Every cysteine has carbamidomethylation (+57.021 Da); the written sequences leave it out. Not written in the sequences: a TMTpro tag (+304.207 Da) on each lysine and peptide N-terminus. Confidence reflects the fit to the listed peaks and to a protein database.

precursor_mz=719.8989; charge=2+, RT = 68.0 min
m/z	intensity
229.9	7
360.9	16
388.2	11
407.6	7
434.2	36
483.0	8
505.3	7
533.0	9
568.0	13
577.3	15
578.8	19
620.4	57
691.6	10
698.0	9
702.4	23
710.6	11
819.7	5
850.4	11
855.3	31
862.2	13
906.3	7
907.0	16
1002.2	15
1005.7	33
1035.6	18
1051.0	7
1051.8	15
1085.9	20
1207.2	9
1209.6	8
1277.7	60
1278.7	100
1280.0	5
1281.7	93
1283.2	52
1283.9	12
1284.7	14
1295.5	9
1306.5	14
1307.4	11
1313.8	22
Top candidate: EVSVMAETIR
Est. probability: 98%
Modifications: only the fixed ones | Elemental formula: C55[13C]7H108N14[15N]2O20S | Mass error: +0.7 ppm | Matched intensity: 24% | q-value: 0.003 | Source protein: 3'-5' exoribonuclease HELZ2 (Helz2, E9QAM5) | Position in protein: 398-407 | Neutral mass: 1437.783 Da
Fragment assignments: 360.9 y6²⁺, 434.2 b1, 505.3 a2, 620.4 b3, 691.6 a4, 702.4 y6-H2O or b4-NH3, 819.7 y7, 850.4 b5, 906.3 y8, 1005.7 y9

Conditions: The analysed material came from Mus musculus. A TMTpro 16-plex reference sample built from liver proteomes of eight genetically divergent mouse strains serves as a standard to measure reporter-ion interference, using peptides carrying strain-specific missense variants. The same mixed standard was injected in triplicate with three acquisition methods (high-resolution MS2, SPS-MS3, real-time-search MS3), each with and without FAIMS ion mobility. Sample conditions: material: liver; mixed channels: liver from 8 mouse strains (129S1/SvImJ, A/J, C57BL/6J, CAST/EiJ, NOD/ShiLtJ, NZO/HlLtJ, PWK/PhJ, WSB/EiJ). Protease: trypsin. Note that the data were acquired on Orbitrap Eclipse with CID fragmentation. Fragment masses are of low resolution, good to about 0.5 m/z.